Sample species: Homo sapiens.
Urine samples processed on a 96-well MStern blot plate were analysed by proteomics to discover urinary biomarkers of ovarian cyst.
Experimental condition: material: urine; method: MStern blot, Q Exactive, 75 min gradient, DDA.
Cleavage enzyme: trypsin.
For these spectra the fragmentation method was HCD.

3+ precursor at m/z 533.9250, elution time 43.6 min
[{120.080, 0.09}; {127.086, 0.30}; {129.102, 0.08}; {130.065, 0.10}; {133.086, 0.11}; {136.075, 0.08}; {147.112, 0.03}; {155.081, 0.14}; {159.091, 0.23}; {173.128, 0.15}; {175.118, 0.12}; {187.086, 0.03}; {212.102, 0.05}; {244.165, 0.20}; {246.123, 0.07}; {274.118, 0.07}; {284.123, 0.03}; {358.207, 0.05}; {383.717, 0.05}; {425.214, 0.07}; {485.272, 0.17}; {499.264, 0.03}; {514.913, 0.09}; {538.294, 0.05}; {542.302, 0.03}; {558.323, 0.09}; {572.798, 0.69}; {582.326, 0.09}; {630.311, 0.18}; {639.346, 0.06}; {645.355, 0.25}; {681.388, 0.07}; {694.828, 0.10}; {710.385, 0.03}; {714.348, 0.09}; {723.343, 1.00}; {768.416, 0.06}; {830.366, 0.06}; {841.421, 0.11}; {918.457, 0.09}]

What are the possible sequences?
GPGEDFRMATLYSR (0.99)

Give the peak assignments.
imm(F) (120.080); a2 (127.086); imm(Y) (136.075); b2 (155.081); y1 (175.118); b3 (212.102); PGE internal (284.123); y3 (425.214); y8(2+) (499.264); y13(3+) (514.913); y4 (538.294); y9(2+) (572.798); y10(2+) (630.311); y5 (639.346); y11(2+) (694.828); y6 (710.385); y12(2+) (723.343); y7 (841.421)
Apparently also in the isolation window: KNLEPVSWSSLNPK [z=3] - y1 (147.112); y2 (244.165); y3 (358.207); b4 (485.272); y5 (558.323); b5 (582.326); y6 (645.355); b6 (681.388)